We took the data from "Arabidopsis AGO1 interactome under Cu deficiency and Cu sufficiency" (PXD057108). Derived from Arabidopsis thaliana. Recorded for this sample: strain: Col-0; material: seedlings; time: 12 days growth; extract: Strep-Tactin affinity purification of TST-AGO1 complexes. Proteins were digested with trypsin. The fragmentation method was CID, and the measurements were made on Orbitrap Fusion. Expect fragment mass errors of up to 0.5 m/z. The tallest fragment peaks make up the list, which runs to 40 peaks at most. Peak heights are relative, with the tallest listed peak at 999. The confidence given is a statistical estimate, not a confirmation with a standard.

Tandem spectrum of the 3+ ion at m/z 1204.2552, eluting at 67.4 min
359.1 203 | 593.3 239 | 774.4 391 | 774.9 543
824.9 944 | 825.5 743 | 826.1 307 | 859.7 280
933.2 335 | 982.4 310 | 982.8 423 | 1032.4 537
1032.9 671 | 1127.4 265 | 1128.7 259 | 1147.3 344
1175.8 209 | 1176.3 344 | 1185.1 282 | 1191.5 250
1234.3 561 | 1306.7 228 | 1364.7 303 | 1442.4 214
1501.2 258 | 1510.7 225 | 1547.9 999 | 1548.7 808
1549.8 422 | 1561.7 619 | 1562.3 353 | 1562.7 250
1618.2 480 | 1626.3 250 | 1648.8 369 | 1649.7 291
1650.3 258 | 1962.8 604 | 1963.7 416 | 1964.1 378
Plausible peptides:
#1 (+42.01)-ATFGAPATANSNPNKSYEVTPSPADSISSLSFSPR (prob. 60%)
#2 another sequence or form (prob. 40%)
Peak assignments: y3 = 359.1 | y5 = 593.3 | y15 = 1547.9 | y15²⁺ = 774.4 | y16 = 1648.8 | y16²⁺ = 824.9 | y22²⁺ = 1185.1 | y30²⁺ = 1561.7 | b19 = 1962.8 | b19²⁺ = 982.4 | b20²⁺ = 1032.9 | y16 iso1 = 1649.7 | b19 iso1 = 1963.7